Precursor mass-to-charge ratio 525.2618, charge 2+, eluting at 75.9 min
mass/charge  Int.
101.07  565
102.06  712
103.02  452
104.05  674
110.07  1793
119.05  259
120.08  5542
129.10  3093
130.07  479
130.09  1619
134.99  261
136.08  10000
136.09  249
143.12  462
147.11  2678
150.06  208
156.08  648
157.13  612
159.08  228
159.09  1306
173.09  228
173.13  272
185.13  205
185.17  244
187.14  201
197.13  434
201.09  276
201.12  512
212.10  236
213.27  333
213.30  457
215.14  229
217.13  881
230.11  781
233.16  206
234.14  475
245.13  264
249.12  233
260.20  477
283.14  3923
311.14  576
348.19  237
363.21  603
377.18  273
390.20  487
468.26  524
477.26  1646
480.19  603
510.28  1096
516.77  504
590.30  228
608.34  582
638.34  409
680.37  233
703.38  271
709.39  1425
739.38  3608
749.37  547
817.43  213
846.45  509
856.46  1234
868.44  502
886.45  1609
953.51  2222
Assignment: YFTQFCIK - near certain
PTMs: none
Elemental formula: C51H72N10O12S
Monoisotopic mass: 1048.5052 Da
Precursor error: +3.7 ppm
Matched intensity: 61%
Cleavages seen: 7 of 7
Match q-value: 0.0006
Protein: Vacuolar protein sorting-associated protein 53 homolog (Vps53, Q8CCB4)
Taxon: Mus musculus
Peak assignments:
147.11 y1+
260.20 y2+
363.21 y3+
510.28 y4+
638.34 y5+
739.38 y6+
886.45 y7+
311.14 b2+
129.10 y1-H2O+
130.09 y1-NH3+
868.44 y7-H2O+
283.14 a2+
212.10 internal TQ-H2O
230.11 internal TQ
249.12 internal FT
377.18 internal FTQ
480.19 internal TQFC
101.07 imm. Q
120.08 imm. F
136.08 imm. Y

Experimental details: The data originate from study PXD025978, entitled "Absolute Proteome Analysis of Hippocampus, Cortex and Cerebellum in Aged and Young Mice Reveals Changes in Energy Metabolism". The sample was prepared from Mus musculus. Sample details: strain: C57BL/10J; extract: SDS lysate, MED FASP LysC and trypsin digest. Digestion protease: trypsin. Data were collected with HCD fragmentation on Q Exactive HF.